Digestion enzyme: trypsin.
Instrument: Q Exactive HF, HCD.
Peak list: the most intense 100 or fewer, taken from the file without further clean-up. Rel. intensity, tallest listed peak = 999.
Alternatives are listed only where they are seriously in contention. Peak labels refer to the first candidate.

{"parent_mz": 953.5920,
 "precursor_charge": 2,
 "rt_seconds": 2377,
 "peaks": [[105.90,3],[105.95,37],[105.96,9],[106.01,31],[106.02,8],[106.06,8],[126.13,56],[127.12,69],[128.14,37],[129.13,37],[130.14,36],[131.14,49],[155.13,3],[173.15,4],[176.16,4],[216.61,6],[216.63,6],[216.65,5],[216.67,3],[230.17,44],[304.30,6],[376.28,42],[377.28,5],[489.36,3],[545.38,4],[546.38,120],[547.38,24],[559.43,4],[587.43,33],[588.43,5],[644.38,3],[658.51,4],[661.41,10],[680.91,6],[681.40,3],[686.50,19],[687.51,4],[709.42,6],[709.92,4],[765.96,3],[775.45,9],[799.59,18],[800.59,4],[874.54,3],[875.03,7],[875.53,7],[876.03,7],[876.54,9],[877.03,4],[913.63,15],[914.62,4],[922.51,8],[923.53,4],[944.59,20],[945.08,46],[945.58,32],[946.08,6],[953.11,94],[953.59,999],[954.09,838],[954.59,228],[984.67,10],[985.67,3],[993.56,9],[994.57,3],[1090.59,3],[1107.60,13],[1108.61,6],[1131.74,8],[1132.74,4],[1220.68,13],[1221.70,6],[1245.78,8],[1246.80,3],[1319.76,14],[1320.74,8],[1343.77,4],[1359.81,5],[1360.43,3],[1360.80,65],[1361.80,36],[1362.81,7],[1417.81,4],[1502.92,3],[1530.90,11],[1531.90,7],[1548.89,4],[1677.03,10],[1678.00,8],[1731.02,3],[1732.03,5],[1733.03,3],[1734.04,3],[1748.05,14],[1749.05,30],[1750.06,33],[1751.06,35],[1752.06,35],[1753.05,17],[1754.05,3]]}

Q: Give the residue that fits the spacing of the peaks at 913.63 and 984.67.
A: For a gap of 71.04, the match is alanine (A), with residue mass 71.04.

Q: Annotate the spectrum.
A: 126.13 = reporter | 127.12 = reporter | 128.14 = reporter | 129.13 = reporter | 130.14 = reporter | 131.14 = reporter | 230.17 = cleaved tag | 376.28 = y1 | 377.28 = y1+i | 489.36 = y2 | 546.38 = y3 | 547.38 = y3+i | 559.43 = a1 | 587.43 = b1 | 588.43 = b1+i | 644.38 = y4-NH3 | 658.51 = a2 | 661.41 = y4 | 680.91 = b8²⁺ | 686.50 = b2 | 687.51 = b2+i | 709.42 = b9²⁺ | 709.92 = b9²⁺+i | 765.96 = b10²⁺ | 775.45 = y5 | 799.59 = b3 | 800.59 = b3+i | 913.63 = b4 | 914.62 = b4+i | 922.51 = y6 | 944.59 = parent-H2O²⁺ | 945.08 = parent-NH3²⁺ | 945.58 = parent-NH3²⁺+i | 946.08 = parent-NH3²⁺+2i | 953.59 = parent²⁺ | 954.09 = parent²⁺+i | 954.59 = parent²⁺+2i | 984.67 = b5 | 985.67 = b5+i | 993.56 = y7 | 994.57 = y7+i | 1090.59 = y8-NH3 | 1107.60 = y8 | 1108.61 = y8+i | 1131.74 = b6 | 1132.74 = b6+i | 1220.68 = y9 | 1245.78 = b7 | 1246.80 = b7+i | 1319.76 = y10 | 1343.77 = b8-NH3 | 1360.80 = b8 | 1361.80 = b8+i | 1362.81 = b8+2i | 1417.81 = b9 | 1502.92 = a10 | 1530.90 = b10 | 1531.90 = b10+i

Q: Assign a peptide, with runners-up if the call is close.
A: (+229.16)-K(+229.16)VINAFNDGLK(+229.16)
Match probability: 99%
Alternative assignments: none in contention

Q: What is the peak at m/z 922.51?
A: The signal at m/z 922.51 is annotated y6: the last 6 residues (FNDGLK), charge 1+.

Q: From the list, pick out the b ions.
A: b1, b2, b3, b4, b5, b6, b7, b8, b9 and b10.

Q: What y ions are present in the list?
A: y1, y2, y3, y4, y5, y6, y7, y8, y9 and y10.

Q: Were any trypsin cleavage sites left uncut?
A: 1 skipped, after K1.